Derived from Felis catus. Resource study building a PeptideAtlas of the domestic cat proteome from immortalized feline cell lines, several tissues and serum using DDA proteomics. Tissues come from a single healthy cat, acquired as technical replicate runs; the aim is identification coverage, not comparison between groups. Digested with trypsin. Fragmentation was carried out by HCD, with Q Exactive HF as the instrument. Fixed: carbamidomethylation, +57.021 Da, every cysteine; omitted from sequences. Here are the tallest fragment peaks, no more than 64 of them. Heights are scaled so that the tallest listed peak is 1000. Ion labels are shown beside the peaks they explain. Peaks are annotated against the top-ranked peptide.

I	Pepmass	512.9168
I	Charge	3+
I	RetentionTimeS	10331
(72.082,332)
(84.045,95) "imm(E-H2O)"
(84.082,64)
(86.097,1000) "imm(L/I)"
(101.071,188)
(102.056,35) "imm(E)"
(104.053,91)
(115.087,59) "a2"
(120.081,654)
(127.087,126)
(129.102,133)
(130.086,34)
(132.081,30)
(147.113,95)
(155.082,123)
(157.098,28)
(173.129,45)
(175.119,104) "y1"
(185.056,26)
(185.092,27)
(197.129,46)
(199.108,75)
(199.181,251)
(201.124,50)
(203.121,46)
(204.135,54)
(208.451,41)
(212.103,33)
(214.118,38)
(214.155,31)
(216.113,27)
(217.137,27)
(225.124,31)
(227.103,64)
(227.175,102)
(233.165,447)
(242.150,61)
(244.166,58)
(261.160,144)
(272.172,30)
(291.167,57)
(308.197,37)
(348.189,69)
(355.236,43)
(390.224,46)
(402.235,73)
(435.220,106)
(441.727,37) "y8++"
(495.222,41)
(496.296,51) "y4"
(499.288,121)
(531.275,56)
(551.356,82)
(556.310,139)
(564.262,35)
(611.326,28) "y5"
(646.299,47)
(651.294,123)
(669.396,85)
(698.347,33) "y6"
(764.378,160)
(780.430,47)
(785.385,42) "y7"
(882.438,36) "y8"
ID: AAPEAGGTPSSDAIHR
Certainty: 90%
PTMs: none
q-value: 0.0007
Protein: Coronin (CORO1A, A0ABI7ZW80)
Location: 430-445
Species: Felis catus
Residues the ladder does not order: A1-T8, A13-H15
Probably mixed in: FLLSESGSGK (2+, m/z 512.77): 147.113 y1 | 204.135 y2 | 261.160 b2 | 291.167 y3 | 435.220 y5 | 564.262 y6 | 651.294 y7 | 764.378 y8